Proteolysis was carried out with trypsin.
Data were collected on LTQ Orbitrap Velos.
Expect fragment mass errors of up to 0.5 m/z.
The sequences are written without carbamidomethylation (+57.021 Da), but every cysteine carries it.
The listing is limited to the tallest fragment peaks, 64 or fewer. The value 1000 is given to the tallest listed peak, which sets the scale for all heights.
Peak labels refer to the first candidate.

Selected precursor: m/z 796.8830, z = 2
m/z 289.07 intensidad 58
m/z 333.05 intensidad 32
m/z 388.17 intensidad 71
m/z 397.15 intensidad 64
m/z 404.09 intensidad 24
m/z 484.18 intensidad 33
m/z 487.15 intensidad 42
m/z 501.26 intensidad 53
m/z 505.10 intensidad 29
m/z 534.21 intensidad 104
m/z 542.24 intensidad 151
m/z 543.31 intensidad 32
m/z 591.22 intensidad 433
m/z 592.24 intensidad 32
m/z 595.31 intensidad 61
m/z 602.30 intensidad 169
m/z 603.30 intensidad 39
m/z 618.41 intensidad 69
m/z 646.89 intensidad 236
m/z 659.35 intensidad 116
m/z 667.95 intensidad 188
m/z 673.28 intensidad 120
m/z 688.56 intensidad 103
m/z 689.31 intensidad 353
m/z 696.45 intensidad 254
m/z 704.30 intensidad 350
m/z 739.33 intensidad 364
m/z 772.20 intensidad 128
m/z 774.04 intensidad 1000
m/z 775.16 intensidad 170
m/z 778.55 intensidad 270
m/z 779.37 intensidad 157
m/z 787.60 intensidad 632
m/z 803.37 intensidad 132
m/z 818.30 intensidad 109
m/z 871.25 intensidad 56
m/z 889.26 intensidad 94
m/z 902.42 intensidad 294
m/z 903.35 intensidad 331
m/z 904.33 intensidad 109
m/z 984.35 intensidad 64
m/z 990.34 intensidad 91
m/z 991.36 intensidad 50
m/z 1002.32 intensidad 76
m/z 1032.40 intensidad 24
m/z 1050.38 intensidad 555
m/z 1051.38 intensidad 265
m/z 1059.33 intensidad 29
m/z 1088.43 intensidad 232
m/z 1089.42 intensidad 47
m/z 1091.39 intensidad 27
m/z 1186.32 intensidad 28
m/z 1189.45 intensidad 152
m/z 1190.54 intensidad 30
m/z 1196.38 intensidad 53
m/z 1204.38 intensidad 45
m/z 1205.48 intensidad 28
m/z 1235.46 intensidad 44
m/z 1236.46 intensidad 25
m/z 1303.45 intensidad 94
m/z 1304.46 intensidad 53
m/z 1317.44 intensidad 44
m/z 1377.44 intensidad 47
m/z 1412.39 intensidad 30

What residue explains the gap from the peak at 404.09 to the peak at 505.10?
The distance between the peaks is 101.01, which fits the residue mass of threonine (T), 101.05.

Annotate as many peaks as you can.
397.15 -> y3 +SER[Label:13C(6)], 534.21 -> y4 +H, 591.22 -> y5 +G, 704.30 -> y6 +L, 803.37 -> y7 +V, 902.42 -> y8 +V, 1088.43 -> y9 +W, 1189.45 -> y10 +T, 595.31 -> y10^2, 659.35 -> y12^2 +GA, 739.33 -> y13^2 +C, 333.05 -> b3 +DCG, 404.09 -> b4 +A, 505.10 -> b5 +T, 889.26 -> b8 +WVV, 1002.32 -> b9 +L, 1059.33 -> b10 +G, 1196.38 -> b11 +H, 487.15 -> b5-H2O, 673.28 -> b6-H2O, 772.20 -> b7-H2O, 871.25 -> b8-H2O, 984.35 -> b9-H2O, 787.60 -> p-H2O^2, 592.24 -> y5 isotope, 1089.42 -> y9 isotope, 1190.54 -> y10 isotope

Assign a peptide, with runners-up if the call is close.
DCGATWVVLGHSER[Label:13C(6)]
Certainty: 99%
Not ruled out: none close

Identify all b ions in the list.
b3, b4, b5, b8, b9, b10 and b11.

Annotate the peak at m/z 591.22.
You are looking at y5 at m/z 591.22, which corresponds to the last 5 residues (GHSER), charge 1+.

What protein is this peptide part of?
Triosephosphate isomerase (TPI1, P60174), residues 86 to 99.

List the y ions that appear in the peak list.
y3, y4, y5, y6, y7, y8, y9, y10, y12 and y13.